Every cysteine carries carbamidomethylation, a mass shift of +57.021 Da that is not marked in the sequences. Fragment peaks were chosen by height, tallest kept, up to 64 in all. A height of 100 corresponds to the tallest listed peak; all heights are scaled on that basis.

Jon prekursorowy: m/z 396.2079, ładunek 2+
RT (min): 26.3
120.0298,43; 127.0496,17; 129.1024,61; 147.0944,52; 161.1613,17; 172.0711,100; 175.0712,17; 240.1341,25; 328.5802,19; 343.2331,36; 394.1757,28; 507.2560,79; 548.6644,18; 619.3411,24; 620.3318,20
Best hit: GNILSCK
Estimated probability: 95%
Chemical formula: C32H58N10O11S
Calculated monoisotopic mass: 790.4007 Da
Error: +0.7 ppm
Bond coverage: 3 of 6
Measured neutral mass: 790.401 Da
Specificity: one end was not made by the enzyme
Peaks accounted for: b2 = 172.0711; y4 = 507.2560; y1-H2O = 129.1024; y3 = 394.1757; y5 = 620.3318

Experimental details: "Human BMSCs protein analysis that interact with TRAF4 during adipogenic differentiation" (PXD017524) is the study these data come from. The analysed material came from Homo sapiens. The sample: material: bone marrow mesenchymal stem cells; medium: adipogenic medium; treatment: TRAF4 co-immunoprecipitation; extract: TRAF4 pull-down, SDS-PAGE gel bands. Protein digestion was performed with trypsin. Acquired on Q Exactive.